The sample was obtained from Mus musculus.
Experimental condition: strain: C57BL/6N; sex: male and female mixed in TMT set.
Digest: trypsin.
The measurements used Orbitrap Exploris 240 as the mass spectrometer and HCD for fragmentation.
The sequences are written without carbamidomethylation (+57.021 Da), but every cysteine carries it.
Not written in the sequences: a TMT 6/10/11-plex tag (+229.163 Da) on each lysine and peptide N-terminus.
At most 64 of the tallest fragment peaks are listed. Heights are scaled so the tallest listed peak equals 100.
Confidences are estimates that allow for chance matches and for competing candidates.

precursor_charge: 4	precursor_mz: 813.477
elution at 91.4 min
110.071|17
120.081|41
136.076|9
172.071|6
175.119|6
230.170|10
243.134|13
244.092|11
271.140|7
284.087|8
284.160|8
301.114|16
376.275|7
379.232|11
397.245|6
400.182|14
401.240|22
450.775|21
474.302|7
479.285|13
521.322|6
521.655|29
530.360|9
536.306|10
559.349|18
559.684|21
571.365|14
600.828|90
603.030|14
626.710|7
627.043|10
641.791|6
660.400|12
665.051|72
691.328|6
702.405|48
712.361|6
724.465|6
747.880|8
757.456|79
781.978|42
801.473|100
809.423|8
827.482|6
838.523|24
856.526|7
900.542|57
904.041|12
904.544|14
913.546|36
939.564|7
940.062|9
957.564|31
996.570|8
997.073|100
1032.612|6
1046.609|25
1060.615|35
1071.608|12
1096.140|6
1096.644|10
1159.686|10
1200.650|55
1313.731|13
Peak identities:
ion	m/z
y(1)	175.119
y(4)	474.302
y(6)	660.400
y(7)	757.456
y(7)++	379.232
y(8)	856.526
y(9)	913.546
y(10)	1060.615
y(11)	1159.686
b(3)++	530.360
b(6)++	724.465
b(7)++	781.978
b(7)+++	521.655
b(8)++	838.523
b(8)+++	559.349
b(9)++	904.041
b(9)+++	603.030
b(10)++	939.564
b(10)+++	626.710
b(11)++	997.073
b(11)+++	665.051
b(12)++	1046.609
b(13)++	1096.140
internal QD	244.092
internal VPS	284.160
internal PSVI	397.245
Imm-F	120.081
whole tag	230.170
b(8)+++ iso1	559.684
b(10)+++ iso1	627.043
b(9)++ iso1	904.544
b(10)++ iso1	940.062
b(13)++ iso1	1096.644
Top hit: KKDLFQDLMADVVFGVPSVIVSR [almost certain, 99%]
Modifications: only the fixed ones | Chemical formula: C141[13C]12H251N32[15N]3O39S | Monoisotopic mass: 3249.8768 Da | Bond coverage: 15 of 22 | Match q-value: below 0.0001 | From protein: Carboxylesterase 1D (Ces1d, Q8VCT4) | Residues the ladder does not order: K1-D3, L4-Q6, S18-V19, I20-S22